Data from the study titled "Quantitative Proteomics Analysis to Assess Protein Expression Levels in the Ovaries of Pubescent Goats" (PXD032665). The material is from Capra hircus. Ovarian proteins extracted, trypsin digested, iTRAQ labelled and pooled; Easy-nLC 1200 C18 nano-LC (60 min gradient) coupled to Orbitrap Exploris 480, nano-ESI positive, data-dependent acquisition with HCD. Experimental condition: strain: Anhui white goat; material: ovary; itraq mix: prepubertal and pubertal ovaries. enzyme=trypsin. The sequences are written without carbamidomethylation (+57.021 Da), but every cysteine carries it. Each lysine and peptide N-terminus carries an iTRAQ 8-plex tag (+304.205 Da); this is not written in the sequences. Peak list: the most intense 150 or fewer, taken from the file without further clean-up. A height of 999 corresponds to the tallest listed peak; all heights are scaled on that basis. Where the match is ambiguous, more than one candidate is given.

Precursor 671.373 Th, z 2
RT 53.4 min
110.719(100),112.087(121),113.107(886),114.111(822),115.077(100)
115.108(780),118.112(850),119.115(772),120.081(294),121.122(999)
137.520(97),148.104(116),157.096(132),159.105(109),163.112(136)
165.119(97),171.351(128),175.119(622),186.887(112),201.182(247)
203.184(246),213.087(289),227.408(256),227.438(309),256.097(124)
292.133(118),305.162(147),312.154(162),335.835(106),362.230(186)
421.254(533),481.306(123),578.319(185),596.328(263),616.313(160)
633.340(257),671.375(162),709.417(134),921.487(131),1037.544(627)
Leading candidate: GFSIPDVFR, probability 0.95
PTMs: only the fixed ones | Calculated mass: 1340.7395 Da | Bonds covered: 5 of 8 | Measured neutral mass: 1340.731 Da
Interpreted peaks:
- reporter, 121.12
- reporter, 113.11
- reporter, 118.11
- reporter, 114.11
- reporter, 115.11
- reporter, 119.12
- y1, 175.12
- y3, 421.25
- internal PD, 213.09
- b3, 596.33
- y5, 633.34
- b1, 362.23
- b3-18, 578.32
- p^2, 671.38
- internal PDV, 312.15
- y5-17, 616.31
- y2-17, 305.16
- b4, 709.42
- b6, 921.49
- a2, 481.31
- R-17 immonium, 112.09